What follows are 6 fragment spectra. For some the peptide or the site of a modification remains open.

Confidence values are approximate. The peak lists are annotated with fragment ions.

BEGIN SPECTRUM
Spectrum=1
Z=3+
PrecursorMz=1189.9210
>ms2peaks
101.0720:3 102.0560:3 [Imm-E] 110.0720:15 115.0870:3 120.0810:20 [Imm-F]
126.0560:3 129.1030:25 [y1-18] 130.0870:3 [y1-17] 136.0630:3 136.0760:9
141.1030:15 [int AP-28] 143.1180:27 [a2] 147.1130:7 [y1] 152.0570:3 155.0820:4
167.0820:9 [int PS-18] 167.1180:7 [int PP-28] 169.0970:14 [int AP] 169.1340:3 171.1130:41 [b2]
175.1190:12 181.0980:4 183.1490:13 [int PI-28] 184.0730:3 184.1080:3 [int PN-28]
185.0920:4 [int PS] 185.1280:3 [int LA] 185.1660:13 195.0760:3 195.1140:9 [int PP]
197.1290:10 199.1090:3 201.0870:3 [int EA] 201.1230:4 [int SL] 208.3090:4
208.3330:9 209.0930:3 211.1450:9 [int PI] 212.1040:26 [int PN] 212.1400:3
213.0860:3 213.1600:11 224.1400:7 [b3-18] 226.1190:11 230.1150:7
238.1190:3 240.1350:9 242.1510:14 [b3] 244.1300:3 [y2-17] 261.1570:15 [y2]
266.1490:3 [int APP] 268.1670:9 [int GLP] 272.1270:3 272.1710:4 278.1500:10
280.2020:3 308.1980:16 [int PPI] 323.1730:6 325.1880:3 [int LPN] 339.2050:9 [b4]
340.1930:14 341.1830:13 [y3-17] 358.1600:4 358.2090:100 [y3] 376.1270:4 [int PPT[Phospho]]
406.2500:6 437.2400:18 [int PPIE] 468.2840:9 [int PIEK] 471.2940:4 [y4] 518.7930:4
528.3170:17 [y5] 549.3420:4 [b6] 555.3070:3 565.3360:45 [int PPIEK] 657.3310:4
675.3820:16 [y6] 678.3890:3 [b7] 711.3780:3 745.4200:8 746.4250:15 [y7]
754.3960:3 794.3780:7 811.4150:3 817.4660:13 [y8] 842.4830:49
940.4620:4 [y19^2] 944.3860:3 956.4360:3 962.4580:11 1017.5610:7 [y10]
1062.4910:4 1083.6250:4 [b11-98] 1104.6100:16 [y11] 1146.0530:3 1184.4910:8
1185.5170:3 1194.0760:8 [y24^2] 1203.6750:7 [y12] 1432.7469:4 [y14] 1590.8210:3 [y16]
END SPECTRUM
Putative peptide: GLAPPIEKPPT[Phospho]PPPSEASMSANDVSSLAAFGLPNK (85%) / GLAPPIEKPPTPPPSEAS[Phospho]MSANDVSSLAAFGLPNK (5%)
Same sequence; the site is what is uncertain.
Matched intensity: 66%

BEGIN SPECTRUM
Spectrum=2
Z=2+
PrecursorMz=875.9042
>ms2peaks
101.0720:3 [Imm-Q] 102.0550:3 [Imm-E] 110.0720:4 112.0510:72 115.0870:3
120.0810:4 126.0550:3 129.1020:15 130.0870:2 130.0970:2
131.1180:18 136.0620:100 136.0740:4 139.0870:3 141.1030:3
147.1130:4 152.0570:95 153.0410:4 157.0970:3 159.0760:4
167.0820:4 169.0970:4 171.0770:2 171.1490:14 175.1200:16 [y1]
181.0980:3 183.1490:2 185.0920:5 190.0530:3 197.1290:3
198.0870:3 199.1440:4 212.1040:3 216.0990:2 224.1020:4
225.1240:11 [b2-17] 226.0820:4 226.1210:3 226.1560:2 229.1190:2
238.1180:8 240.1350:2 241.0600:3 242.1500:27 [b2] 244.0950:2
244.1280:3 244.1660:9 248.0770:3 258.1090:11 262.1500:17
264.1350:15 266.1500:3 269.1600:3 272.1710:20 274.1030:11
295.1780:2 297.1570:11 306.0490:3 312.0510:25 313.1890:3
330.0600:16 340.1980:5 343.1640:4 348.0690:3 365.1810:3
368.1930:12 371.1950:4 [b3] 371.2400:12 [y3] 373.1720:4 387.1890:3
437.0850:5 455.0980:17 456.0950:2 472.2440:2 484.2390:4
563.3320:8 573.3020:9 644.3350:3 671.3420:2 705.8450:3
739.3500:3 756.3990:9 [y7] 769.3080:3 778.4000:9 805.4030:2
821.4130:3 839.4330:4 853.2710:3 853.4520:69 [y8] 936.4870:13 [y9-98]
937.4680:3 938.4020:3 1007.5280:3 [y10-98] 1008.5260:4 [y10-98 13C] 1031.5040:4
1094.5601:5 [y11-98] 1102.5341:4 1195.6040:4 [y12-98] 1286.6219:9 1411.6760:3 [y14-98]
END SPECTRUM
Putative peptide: LQESTSAT[Phospho]PPSSNPVR (90%) / LQESTS[Phospho]ATPPSSNPVR (5%)
Same sequence; the site is what is uncertain.
Matched intensity: 21%

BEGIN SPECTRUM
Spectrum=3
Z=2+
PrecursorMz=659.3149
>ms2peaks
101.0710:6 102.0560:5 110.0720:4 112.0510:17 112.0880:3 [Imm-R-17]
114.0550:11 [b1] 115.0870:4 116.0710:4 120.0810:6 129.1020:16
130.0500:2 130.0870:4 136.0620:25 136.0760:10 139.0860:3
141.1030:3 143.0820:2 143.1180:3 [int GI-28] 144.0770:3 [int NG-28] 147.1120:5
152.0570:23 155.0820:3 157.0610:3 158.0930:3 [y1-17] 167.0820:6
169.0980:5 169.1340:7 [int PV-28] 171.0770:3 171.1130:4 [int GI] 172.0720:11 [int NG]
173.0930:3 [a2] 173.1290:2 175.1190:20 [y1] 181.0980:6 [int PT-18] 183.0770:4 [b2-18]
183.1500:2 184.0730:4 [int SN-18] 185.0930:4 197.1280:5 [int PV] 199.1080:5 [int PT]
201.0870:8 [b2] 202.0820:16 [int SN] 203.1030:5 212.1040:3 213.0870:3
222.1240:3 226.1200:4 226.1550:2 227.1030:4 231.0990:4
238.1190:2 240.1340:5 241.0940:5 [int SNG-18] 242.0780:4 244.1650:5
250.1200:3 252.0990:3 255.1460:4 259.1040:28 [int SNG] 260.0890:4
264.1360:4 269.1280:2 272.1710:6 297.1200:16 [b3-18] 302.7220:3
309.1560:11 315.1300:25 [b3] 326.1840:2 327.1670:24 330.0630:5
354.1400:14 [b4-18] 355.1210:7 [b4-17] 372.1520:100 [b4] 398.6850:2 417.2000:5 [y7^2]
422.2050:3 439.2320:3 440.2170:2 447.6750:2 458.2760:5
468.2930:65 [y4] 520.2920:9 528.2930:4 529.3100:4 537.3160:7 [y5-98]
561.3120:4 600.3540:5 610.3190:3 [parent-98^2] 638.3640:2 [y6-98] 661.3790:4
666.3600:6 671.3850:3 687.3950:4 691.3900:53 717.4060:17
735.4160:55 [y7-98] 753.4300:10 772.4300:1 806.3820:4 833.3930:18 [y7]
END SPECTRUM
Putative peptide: [Acetyl]-ASNGIPTS[Phospho]PPVR (95%)
Matched intensity: 53%

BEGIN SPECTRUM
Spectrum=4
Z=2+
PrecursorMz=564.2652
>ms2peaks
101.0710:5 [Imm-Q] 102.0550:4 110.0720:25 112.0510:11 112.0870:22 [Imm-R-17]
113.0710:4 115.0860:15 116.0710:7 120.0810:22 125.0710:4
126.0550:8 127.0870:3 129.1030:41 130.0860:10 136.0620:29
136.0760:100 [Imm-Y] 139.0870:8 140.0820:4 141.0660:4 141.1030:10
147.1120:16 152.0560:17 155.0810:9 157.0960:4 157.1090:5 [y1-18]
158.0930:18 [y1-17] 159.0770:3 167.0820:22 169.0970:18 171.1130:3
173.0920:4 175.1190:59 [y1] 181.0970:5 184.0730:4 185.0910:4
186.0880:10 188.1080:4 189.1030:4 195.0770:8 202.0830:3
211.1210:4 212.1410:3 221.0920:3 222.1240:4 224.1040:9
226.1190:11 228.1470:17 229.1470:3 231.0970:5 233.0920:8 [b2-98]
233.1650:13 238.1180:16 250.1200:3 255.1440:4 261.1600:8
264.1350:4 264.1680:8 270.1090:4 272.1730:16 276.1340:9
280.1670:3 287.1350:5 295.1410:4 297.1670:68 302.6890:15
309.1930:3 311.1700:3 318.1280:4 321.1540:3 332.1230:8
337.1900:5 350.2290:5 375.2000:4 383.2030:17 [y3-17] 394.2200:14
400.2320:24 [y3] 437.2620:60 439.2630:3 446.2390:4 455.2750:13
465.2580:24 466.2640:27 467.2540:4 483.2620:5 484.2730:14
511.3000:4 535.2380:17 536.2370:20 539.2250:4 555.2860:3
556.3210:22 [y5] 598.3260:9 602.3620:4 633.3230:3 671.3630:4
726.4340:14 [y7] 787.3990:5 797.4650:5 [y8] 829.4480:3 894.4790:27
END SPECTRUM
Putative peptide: YS[Phospho]AGLGVPQR (98%)
Matched intensity: 25%

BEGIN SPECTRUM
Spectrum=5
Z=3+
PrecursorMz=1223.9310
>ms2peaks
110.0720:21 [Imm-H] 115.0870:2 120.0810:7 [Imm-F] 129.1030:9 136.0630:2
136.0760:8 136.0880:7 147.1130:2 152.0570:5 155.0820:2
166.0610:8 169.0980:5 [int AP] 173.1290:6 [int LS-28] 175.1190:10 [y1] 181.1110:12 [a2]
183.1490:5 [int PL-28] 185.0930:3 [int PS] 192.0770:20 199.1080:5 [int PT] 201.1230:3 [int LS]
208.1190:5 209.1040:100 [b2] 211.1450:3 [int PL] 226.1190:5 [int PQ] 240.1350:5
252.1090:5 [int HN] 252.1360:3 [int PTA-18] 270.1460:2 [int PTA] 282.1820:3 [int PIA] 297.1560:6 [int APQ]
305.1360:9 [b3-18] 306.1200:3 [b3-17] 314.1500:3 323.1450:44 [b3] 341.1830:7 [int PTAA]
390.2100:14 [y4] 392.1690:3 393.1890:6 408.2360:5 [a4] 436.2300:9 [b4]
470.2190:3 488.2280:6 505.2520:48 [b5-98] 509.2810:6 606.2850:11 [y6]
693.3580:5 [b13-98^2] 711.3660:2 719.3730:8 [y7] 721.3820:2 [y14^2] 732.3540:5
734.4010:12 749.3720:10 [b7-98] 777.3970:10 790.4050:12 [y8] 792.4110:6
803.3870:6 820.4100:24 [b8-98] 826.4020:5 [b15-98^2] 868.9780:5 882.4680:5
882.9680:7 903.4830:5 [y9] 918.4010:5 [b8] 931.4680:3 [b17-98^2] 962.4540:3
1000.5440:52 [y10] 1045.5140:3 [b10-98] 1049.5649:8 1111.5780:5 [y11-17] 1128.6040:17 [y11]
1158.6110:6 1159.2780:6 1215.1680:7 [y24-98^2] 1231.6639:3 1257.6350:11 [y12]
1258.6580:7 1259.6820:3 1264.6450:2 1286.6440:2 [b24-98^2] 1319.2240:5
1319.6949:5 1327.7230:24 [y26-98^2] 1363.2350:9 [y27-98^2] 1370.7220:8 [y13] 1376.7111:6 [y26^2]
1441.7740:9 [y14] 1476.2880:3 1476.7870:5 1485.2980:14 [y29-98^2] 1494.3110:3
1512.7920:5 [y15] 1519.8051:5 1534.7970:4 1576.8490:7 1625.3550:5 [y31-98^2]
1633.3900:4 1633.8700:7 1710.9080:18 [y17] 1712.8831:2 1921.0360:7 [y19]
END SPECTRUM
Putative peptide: AHNLS[Phospho]PFAPQPSRVS[Phospho]PLPTAALEQPIALSETGGR (95%)
Matched intensity: 72%

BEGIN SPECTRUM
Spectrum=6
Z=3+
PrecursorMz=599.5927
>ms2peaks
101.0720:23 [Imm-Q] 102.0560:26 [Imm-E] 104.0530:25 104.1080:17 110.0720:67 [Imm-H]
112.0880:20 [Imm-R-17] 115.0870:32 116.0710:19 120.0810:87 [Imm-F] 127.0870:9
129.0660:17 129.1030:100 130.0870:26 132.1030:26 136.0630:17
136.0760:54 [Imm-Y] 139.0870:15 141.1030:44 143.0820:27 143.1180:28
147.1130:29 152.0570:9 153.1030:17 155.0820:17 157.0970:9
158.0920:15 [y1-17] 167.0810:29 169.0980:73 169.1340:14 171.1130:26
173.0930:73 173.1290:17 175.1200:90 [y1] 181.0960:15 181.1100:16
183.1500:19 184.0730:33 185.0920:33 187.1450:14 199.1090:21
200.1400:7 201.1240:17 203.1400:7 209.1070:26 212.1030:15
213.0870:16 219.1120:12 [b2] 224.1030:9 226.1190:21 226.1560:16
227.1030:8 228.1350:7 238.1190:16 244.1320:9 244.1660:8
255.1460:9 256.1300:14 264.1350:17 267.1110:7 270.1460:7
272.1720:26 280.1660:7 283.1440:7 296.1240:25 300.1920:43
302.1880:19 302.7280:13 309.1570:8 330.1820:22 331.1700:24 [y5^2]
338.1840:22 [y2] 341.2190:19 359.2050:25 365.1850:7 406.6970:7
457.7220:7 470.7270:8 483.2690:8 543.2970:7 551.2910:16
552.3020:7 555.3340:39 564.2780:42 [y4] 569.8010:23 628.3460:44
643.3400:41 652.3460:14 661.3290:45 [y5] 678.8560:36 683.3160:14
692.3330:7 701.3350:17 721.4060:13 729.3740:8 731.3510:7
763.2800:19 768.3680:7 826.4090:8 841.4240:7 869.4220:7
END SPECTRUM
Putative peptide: FAGHQS[Phospho]EPTTPPEYR (50%) / FAGHQSEPTT[Phospho]PPEYR (30%) / FAGHQSEPT[Phospho]TPPEYR (10%)
Same sequence; the site is what is uncertain.

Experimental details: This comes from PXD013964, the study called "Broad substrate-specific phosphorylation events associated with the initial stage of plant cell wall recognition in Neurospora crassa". Sampled organism(s): Neurospora crassa. Digestion: trypsin. Data acquired on Q Exactive.